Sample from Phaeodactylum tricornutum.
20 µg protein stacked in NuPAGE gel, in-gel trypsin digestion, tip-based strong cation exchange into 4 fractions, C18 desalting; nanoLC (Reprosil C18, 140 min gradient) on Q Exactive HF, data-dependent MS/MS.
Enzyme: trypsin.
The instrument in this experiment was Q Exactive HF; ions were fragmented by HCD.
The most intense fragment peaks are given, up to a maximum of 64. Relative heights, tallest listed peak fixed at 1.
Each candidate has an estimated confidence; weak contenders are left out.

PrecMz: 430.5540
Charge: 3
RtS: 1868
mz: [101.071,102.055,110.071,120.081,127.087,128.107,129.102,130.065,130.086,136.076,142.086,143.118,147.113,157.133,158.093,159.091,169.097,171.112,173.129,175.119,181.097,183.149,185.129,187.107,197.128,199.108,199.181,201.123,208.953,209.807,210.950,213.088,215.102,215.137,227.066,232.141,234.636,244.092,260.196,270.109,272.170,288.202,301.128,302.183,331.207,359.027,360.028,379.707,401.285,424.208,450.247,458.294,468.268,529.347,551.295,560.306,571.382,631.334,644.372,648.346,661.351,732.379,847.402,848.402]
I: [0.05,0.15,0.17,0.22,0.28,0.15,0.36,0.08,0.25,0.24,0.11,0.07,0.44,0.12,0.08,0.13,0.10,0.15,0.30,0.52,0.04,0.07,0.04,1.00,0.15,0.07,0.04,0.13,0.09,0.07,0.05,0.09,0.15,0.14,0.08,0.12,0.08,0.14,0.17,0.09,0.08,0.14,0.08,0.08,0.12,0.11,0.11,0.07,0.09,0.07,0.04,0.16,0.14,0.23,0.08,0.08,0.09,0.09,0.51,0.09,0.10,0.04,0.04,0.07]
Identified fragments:
175.119 y1 +R
232.141 y2 +G
331.207 y3 +V
468.268 y4 +H
234.636 y4^2+
631.334 y5 +Y
732.379 y6 +T
847.402 y7 +D
424.208 y7^2+
158.093 y1-17
102.055 a1
215.137 a2
110.071 H immonium
136.076 Y immonium
Proposed peptide: ELTVDTYHVGR (99%)
Explained intensity: 21%; Backbone bonds with an ion: 7 of 10; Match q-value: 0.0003; Neutral mass: 1288.640 Da; Order not fixed by the main ion series: E1-V4